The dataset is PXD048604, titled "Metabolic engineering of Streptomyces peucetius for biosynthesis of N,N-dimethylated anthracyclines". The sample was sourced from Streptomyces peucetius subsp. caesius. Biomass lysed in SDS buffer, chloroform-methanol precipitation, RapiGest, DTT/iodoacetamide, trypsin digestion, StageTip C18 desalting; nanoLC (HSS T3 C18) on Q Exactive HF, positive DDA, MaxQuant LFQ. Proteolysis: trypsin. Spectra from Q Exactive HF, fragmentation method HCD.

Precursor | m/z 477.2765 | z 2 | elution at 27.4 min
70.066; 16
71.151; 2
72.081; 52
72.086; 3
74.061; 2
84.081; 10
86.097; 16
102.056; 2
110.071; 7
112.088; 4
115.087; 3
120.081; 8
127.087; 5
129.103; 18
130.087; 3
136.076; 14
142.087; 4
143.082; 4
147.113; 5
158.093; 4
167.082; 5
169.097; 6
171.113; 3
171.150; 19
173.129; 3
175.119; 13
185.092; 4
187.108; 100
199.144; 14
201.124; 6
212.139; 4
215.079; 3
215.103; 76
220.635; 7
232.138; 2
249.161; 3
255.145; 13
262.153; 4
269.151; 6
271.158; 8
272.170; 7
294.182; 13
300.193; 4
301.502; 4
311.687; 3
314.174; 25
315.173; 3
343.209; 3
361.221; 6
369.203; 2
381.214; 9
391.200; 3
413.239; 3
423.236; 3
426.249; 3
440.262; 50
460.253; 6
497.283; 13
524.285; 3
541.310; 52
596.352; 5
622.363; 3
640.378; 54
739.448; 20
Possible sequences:
* DVVVTPAPR - 0.99
PTMs: none
Calculated mass: 952.5342 Da
Error: +4.5 ppm
Explained intensity: 75%
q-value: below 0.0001
Residues whose order the peaks leave open: D1-V2
Interpreted peaks: 70.066 -> immonium P; 72.081 -> immonium V; 74.061 -> immonium T; 112.088 -> immonium R-NH3; 158.093 -> y1-NH3; 169.097 -> PA internal; 171.150 -> VV-CO internal; 173.129 -> VT-CO internal; 175.119 -> y1; 187.108 -> a2; 199.144 -> VV internal; 201.124 -> VT internal; 215.103 -> b2; 220.635 -> y4 2+; 255.145 -> y2-NH3; 262.153 -> y5-H2O 2+; 271.158 -> y5 2+; 272.170 -> y2; 300.193 -> VVT internal; 311.687 -> y6-H2O 2+; 314.174 -> b3; 343.209 -> y3; 361.221 -> y7-H2O 2+; 413.239 -> b4; 423.236 -> y4-NH3; 440.262 -> y4; 524.285 -> y5-NH3; 541.310 -> y5; 622.363 -> y6-H2O; 640.378 -> y6; 739.448 -> y7